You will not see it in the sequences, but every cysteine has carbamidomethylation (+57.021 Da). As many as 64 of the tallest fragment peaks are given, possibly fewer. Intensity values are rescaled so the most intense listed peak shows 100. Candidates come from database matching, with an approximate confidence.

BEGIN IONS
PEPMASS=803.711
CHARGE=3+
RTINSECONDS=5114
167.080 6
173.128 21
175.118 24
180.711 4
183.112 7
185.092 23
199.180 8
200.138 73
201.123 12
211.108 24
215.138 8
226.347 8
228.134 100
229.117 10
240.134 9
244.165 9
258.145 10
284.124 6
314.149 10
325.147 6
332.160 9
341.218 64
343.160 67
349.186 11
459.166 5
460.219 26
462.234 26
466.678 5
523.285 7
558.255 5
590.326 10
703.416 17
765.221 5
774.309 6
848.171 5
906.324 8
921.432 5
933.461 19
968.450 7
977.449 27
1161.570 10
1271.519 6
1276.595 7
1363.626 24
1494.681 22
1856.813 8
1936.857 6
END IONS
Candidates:
- NLDIPSFQMSDDIDDIKWEK (confident)
Modified residues: none
Chemical formula: C106H161N25O37S
Theoretical neutral mass: 2408.1206 Da
Matched intensity: 70%
Protein's organism: Homo sapiens
Neutral mass: 2408.111 Da
Order taken from the database: N1-L2, S6-Q8, D12-I13, W18-K20
Fragment matches: [(167.08, "int. PS-H2O"), (185.09, "int. PS"), (200.14, "a2+"), (201.12, "int. LD-CO"), (211.11, "b2-NH3+"), (228.13, "b2+"), (229.12, "int. LD"), (258.15, "y2-H2O+"), (314.15, "int. PSF-H2O"), (325.15, "b3-H2O+"), (332.16, "int. PSF"), (343.16, "b3+"), (460.22, "int. PSFQ"), (462.23, "y3+"), (590.33, "y4+"), (703.42, "y5+"), (933.46, "y7+"), (968.45, "y16-H2O++"), (977.45, "y16++"), (1161.57, "y9+"), (1276.60, "y10+"), (1363.63, "y11+"), (1494.68, "y12+"), (1856.81, "y15+"), (1936.86, "y16-NH3+")]

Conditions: The sample comes from Homo sapiens. Conditions of this sample: clinical group: rheumatoid arthritis; material: CD4+ T cells; method: LC-MS/MS Q Exactive. Dissociation method: HCD.